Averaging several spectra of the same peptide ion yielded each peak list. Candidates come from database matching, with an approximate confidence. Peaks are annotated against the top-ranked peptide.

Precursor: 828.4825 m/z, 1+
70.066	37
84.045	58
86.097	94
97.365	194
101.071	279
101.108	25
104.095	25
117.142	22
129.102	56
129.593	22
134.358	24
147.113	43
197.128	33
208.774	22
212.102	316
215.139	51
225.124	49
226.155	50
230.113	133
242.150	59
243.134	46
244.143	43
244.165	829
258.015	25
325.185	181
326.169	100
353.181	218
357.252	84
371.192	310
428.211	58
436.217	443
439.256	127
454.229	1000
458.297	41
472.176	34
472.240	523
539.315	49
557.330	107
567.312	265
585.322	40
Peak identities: 147.113 y1 +K | 244.165 y2 +P | 357.252 y3 +I | 458.297 y4 +T | 243.134 b2 +EL | 371.192 b3 +Q | 472.240 b4 +T | 585.322 b5 +I | 129.102 y1-H2O | 226.155 y2-H2O | 454.229 b4-H2O | 567.312 b5-H2O | 215.139 a2 | 557.330 a5 | 212.102 int(QT-H2O) | 230.113 int(QT) | 242.150 int(LQ) | 70.066 imm. P | 84.045 imm. E-H2O | 86.097 imm. L/I | 101.071 imm. Q | 101.108 imm. K
What it could be: {"ELQTIPK": "99%"}
Mods: none
Calculated monoisotopic mass: 827.4753 Da
Bond coverage: 5 of 6

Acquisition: Sample species: Escherichia coli. Precursors were fragmented using HCD.